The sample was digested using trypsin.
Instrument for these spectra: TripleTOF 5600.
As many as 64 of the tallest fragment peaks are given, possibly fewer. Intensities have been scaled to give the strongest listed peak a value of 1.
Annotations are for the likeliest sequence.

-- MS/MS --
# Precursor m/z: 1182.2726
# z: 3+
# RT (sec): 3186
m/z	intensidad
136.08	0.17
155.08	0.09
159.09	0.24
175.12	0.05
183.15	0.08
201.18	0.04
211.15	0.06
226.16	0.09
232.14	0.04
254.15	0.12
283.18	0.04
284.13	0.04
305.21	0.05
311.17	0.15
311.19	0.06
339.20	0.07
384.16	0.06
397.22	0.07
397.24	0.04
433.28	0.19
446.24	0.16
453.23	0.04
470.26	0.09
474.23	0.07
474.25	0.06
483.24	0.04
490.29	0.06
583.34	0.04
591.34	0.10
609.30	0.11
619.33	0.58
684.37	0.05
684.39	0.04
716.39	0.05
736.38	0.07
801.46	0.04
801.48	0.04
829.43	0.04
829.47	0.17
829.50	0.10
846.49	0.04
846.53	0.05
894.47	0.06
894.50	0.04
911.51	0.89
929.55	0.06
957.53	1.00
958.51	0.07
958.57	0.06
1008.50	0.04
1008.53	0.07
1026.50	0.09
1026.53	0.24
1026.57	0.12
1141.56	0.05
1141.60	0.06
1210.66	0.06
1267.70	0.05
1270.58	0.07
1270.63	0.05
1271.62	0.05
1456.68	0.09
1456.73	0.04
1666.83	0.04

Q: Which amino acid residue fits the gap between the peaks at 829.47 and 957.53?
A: Difference 128.06, in line with glutamine (Q) (residue mass 128.06).

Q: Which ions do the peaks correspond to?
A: imm(Y) at 136.08, imm(W) at 159.09, y1 at 175.12, PL internal at 211.15, intact tag at 305.21, PGVG internal at 311.17, PLQ internal at 339.20, WPL internal at 397.22, b1 at 433.28, y4 at 470.26, PGVGY internal at 474.23, b2 at 490.29, y5 at 583.34, a3 at 591.34, b3 at 619.33, y6 at 684.37, b4 at 716.39, b5 at 829.47, y9-NH3 at 894.47, y9 at 911.51, b6 at 957.53, y10-H2O at 1008.53, y10 at 1026.53, y11 at 1141.56, b9 at 1210.66, b10 at 1267.70, y12 at 1270.58, y13 at 1456.68, y15 at 1666.83

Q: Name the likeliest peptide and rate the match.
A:
#1 (+304.21)-QGEPLQPGVGYYVWPLWEDN(+0.98)GGLTLGHTR [confident]

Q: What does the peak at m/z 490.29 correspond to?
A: The ion observed at m/z 490.29 is b2. It represents the first 2 residues (QG), charge 1+.

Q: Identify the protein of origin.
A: Uncharacterized protein (Ahy_A05g023646, A0A445D4P4), residues 34 to 62 (not unique: other genes encoding it, 1).